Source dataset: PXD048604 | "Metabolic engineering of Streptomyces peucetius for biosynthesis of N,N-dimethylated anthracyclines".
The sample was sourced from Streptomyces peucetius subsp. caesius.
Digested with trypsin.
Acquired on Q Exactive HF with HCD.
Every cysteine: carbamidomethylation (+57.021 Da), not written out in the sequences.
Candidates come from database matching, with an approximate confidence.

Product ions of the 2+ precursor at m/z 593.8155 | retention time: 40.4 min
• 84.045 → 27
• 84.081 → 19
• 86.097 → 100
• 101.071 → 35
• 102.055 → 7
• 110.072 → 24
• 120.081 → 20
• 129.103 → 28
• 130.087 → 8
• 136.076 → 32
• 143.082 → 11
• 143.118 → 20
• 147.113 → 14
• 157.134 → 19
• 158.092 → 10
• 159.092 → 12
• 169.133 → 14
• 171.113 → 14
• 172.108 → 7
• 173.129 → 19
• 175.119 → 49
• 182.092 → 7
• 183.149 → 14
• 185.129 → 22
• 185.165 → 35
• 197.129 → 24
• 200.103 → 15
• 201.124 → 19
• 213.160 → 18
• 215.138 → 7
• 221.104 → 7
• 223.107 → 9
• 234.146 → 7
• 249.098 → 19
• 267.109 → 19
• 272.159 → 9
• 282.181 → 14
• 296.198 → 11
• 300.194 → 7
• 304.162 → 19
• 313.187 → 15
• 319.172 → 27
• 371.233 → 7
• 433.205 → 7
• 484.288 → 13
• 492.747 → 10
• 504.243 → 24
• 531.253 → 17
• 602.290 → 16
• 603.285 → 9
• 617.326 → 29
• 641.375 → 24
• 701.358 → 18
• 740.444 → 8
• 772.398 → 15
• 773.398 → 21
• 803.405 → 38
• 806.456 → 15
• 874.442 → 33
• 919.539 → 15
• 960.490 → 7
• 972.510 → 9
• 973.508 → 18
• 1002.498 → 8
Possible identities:
* LAQAWLAEER - 99%
Error: +1.9 ppm
Explained intensity: 40%
Bond coverage: 8 of 9
Neutral mass: 1185.616 Da
Residues whose order the peaks leave open: L1-A2
Explained peaks:
y1: 175.119
y2: 304.162
y3: 433.205
y4: 504.243
y5: 617.326
y6: 803.405
y7: 874.442
y8: 1002.498
b2: 185.129
b3: 313.187
y1-NH3: 158.092
y8-H2O^2: 492.747
a2: 157.134
imm(E-H2O): 84.045
imm(L/I): 86.097
imm(Q): 101.071
imm(E): 102.055
imm(W): 159.092
Likely co-fragmented peptide: VLSLAVAPDGSR, 2+, precursor 592.84. Ions: b2 213.160, b3 300.194, y3 319.172, y5 531.253, y6 602.290, y7 701.358, y8 772.398, y10 972.510